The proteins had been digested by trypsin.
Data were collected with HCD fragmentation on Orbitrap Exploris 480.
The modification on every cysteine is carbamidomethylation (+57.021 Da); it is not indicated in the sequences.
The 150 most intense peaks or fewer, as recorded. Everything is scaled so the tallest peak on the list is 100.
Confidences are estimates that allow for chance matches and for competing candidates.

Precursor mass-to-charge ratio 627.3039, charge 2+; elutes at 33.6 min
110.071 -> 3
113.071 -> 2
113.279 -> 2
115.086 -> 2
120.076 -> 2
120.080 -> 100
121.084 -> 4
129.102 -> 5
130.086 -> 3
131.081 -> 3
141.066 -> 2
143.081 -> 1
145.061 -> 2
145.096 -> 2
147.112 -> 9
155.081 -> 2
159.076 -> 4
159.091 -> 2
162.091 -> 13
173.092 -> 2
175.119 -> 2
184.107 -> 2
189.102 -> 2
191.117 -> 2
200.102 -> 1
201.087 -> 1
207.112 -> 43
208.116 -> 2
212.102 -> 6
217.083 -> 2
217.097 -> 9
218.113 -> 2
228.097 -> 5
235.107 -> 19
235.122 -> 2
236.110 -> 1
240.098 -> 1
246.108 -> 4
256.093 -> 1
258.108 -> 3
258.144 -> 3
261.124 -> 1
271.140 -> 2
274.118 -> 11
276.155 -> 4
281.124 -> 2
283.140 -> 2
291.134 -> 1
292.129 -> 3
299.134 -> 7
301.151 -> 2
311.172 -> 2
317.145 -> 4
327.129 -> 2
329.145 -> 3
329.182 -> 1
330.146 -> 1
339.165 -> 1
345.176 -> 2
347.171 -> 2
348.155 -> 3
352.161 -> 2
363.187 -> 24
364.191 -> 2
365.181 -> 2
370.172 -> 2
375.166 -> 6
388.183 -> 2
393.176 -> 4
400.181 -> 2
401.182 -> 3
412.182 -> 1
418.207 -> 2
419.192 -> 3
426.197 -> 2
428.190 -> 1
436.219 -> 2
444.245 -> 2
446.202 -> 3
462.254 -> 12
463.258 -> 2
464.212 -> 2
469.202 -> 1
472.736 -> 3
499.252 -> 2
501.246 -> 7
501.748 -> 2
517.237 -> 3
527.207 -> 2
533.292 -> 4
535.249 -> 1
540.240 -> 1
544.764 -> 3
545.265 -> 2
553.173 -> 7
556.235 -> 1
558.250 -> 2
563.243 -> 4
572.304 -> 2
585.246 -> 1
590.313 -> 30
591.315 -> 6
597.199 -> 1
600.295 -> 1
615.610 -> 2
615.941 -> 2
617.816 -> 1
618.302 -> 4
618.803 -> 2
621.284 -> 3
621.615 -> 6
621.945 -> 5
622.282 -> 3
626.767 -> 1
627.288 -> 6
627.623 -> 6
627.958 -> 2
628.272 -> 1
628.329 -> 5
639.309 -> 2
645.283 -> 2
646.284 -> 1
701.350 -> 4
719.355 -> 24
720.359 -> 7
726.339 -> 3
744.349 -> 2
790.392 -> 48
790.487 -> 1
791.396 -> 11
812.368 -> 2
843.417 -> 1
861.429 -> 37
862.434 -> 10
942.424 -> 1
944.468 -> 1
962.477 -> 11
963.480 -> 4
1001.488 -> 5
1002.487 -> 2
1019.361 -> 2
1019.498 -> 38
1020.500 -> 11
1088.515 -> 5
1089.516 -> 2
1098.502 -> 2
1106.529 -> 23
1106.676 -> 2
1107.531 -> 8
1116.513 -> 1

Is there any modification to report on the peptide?
No reportable modification.

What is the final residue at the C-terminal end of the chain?
The residue is lysine (K).

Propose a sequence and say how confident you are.
FSGTAAEGAVSEK (high)

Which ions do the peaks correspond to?
115.086 int AA-CO
120.080 immonium F
121.084 immonium F iso1
129.102 y1-H2O
130.086 y1-NH3
131.081 int GT-CO
141.066 int GT-H2O
143.081 int AA
145.061 int SG
145.096 int TA-CO
147.112 y1
155.081 int TA-H2O
159.076 int GT
173.092 int TA
201.087 int AE
207.112 a2
208.116 a2 iso1
217.083 int SE
217.097 b2-H2O
228.097 int SGT-H2O
235.107 b2
236.110 b2 iso1
240.098 int AEG-H2O
246.108 int SGT
258.108 int AEG
258.144 y2-H2O
274.118 b3-H2O
276.155 y2
292.129 b3
301.151 int GTAA
317.145 int SGTA
329.145 int AAEG
330.146 int AAEG iso1
345.176 y3-H2O
363.187 y3
364.191 y3 iso1
365.181 a4
375.166 b4-H2O
393.176 b4
436.219 a5
444.245 y4-H2O
446.202 b5-H2O
462.254 y4
463.258 y4 iso1
464.212 b5
472.736 y10-H2O 2+
501.246 y11-H2O 2+
501.748 y11-H2O 2+ iso1
517.237 b6-H2O
533.292 y5
535.249 b6
544.764 y12-H2O 2+
545.265 y12-H2O 2+ iso1
572.304 y6-H2O
590.313 y6
591.315 y6 iso1
618.302 p-H2O 2+
618.803 p-H2O 2+ iso1
701.350 y7-H2O
719.355 y7
720.359 y7 iso1
790.392 y8
791.396 y8 iso1
843.417 y9-H2O
861.429 y9
862.434 y9 iso1
944.468 y10-H2O
962.477 y10
963.480 y10 iso1
1001.488 y11-H2O
1002.487 y11-H2O iso1
1019.498 y11
1020.500 y11 iso1
1088.515 y12-H2O
1089.516 y12-H2O iso1
1106.529 y12
1107.531 y12 iso1

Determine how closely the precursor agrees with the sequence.
Computed m/z 627.3040, giving -0.2 ppm error.